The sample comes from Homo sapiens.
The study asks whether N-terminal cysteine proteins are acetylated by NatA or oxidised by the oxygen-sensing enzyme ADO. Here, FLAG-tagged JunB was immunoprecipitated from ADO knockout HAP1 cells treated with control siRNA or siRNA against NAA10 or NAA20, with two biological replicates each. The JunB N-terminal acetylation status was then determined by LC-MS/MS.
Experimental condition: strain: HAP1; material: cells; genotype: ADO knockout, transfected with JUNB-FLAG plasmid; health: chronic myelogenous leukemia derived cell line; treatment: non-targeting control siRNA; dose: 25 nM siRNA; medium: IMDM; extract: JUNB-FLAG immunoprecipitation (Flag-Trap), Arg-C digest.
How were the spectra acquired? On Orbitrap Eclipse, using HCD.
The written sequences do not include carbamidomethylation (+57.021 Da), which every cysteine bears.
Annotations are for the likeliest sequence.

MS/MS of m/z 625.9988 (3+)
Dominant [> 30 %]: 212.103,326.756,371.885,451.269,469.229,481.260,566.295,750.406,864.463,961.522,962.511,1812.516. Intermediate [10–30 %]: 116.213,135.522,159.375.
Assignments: 212.103 internal PN, 451.269 y3+, 469.229 internal PELE, 481.260 y8++, 566.295 y4+, 864.463 y7+, 961.522 y8+
Ranking:
  FPELESLVPNALDYIR, 90%
Calculated monoisotopic mass: 1874.9778 Da; Precursor error: -1.7 ppm; Matched intensity: 64%; Bonds covered: 4 of 15; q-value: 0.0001; From protein: U4/U6 small nuclear ribonucleoprotein Prp31 (PRPF31, Q8WWY3); Taxon: Homo sapiens; Observed mass: 1874.975 Da; Residues the ladder does not order: F1-V8, N10-L12, Y14-R16